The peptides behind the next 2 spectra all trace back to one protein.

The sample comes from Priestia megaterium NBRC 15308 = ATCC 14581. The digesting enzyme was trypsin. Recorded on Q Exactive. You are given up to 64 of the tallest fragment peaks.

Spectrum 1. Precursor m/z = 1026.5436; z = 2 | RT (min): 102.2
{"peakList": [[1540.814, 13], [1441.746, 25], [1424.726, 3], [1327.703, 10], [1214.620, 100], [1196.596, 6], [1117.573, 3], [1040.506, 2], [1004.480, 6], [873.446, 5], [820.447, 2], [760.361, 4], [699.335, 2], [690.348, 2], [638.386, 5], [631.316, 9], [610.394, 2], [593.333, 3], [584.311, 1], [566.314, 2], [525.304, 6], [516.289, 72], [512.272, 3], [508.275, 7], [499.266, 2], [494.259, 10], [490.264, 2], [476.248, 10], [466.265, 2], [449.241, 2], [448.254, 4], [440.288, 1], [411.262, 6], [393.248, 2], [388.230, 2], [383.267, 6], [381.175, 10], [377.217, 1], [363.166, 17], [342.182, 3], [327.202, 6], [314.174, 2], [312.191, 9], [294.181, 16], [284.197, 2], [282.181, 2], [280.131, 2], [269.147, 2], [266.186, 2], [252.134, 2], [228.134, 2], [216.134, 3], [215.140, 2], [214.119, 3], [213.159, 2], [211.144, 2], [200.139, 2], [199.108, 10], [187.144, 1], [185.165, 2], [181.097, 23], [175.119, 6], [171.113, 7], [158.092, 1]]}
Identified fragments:
m/z 158.092: y1-NH3
m/z 171.113: internal PT-CO
m/z 175.119: y1
m/z 181.097: internal PT-H2O
m/z 185.165: internal LV-CO
m/z 187.144: internal TL-CO
m/z 199.108: internal PT
m/z 200.139: internal NI-CO
m/z 211.144: internal IP
m/z 213.159: internal LV
m/z 214.119: internal VN
m/z 215.140: internal TL
m/z 228.134: internal NI
m/z 280.131: b3-H2O
m/z 294.181: internal PTL-H2O
m/z 312.191: internal PTL
m/z 327.202: internal LVN
m/z 342.182: internal PLM
m/z 381.175: b4-H2O
m/z 388.230: y3
m/z 411.262: internal PTLV
m/z 440.288: internal LVNI
m/z 494.259: b5-H2O
m/z 499.266: y5-NH3
m/z 512.272: b5
m/z 516.289: y5
m/z 525.304: internal PTLVN
m/z 584.311: internal PLMLE
m/z 593.333: b6-H2O
m/z 631.316: y6
m/z 638.386: internal PTLVNI
m/z 699.335: internal PLMLED
m/z 760.361: y7
m/z 873.446: y8
m/z 1004.480: y9
m/z 1117.573: y10
m/z 1214.620: y11
m/z 1327.703: y12
m/z 1424.726: y13-NH3
m/z 1441.746: y13
m/z 1540.814: y14
Sequence: EAPTLVNIPLMLEDGANVR
How sure: secure, 99%

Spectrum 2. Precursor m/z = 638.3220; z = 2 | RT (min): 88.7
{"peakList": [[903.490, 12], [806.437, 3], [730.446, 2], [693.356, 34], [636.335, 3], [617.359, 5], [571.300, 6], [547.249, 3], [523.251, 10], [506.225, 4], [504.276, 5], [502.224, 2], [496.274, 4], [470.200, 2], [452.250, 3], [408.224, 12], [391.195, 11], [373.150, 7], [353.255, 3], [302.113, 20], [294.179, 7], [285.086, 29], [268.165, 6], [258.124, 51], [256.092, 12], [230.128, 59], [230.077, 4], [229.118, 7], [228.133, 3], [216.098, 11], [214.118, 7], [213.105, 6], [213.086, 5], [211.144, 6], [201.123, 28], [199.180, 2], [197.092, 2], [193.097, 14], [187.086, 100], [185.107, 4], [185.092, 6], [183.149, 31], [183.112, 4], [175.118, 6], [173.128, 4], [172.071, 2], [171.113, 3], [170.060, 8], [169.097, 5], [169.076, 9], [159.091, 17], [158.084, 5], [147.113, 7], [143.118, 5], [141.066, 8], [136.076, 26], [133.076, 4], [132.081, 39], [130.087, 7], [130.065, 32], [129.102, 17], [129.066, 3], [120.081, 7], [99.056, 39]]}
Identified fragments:
m/z 120.081: imm F
m/z 129.102: y1-H2O
m/z 130.087: y1-NH3
m/z 147.113: y1
m/z 159.091: imm W
m/z 230.128: a2
m/z 258.124: b2
m/z 268.165: internal PIG
m/z 294.179: y2
m/z 373.150: b3
m/z 391.195: y3-NH3
m/z 408.224: y3
m/z 452.250: y8++
m/z 470.200: b4
m/z 496.274: internal PIGID
m/z 506.225: y4-NH3
m/z 523.251: y4
m/z 636.335: y5
m/z 693.356: y6
m/z 806.437: y7
m/z 903.490: y8
Sequence: AWDPIGIDNFK
How sure: secure, 99%

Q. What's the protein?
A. UDP-glucose 6-dehydrogenase (BG04_3430, A0A0B6AK39).

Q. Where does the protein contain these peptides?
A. EAPTLVNIPLMLEDGANVR (326-344), AWDPIGIDNFK (345-355).

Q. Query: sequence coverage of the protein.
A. 30 of 440 residues; coverage 7%.